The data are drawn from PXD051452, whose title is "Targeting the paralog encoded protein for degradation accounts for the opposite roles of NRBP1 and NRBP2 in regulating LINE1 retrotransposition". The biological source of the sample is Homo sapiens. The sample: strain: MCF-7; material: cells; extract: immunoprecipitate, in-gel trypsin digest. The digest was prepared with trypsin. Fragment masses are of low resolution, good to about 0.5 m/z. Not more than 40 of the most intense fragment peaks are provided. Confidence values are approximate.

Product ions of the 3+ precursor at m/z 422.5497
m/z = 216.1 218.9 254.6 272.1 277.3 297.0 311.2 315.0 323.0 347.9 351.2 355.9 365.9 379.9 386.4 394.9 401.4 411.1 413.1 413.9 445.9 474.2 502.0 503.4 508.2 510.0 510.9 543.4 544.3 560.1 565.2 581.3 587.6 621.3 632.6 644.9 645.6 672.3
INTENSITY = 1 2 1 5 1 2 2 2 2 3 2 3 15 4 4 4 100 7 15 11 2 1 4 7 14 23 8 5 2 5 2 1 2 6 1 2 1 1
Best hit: M(ox)VNHFIAE(me)FK
Probability: 0.85
Modifications: oxidation on M1 and methylation on E8 | Bonds covered: 3 of 9 | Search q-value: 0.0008
Fragment annotation: 379.9 b6++; 508.2 y4+; 510.0 y8++; 621.3 y5+